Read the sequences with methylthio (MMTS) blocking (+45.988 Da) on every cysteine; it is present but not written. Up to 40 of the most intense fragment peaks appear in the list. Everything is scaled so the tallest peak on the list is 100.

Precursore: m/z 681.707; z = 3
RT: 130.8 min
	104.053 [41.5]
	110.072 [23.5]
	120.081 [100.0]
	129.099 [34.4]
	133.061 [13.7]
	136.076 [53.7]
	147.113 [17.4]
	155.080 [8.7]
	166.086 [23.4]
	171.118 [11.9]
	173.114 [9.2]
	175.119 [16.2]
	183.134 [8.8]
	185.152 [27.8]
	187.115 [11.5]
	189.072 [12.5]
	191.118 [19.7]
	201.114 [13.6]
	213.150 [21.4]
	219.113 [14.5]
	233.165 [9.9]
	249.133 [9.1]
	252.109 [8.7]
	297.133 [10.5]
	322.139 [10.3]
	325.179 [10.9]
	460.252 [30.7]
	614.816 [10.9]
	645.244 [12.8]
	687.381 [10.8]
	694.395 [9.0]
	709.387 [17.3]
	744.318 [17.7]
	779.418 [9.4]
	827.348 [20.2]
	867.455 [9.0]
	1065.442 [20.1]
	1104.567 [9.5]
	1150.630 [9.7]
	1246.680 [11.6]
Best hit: FAEALKHPDGLAVVGIFMK
How sure: 60%
Runners-up: another sequence or form (prob. 40%)
Measured neutral mass: 2042.099 Da
Assignments:
104.053,immonium M
110.072,immonium H
120.081,immonium F
147.113,y_1
191.118,a_2
219.113,b_2
694.395,y_6
779.418,b_7-H2O
1246.680,y_12

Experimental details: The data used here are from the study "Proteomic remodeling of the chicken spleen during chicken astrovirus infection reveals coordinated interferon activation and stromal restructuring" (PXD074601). The sample under study is from Gallus gallus. Recorded for this sample: strain: specific-pathogen-free White Leghorn; material: spleen; time: 4 days post-infection. The protein sample was treated with trypsin for digestion. The peptides were measured on Q Exactive.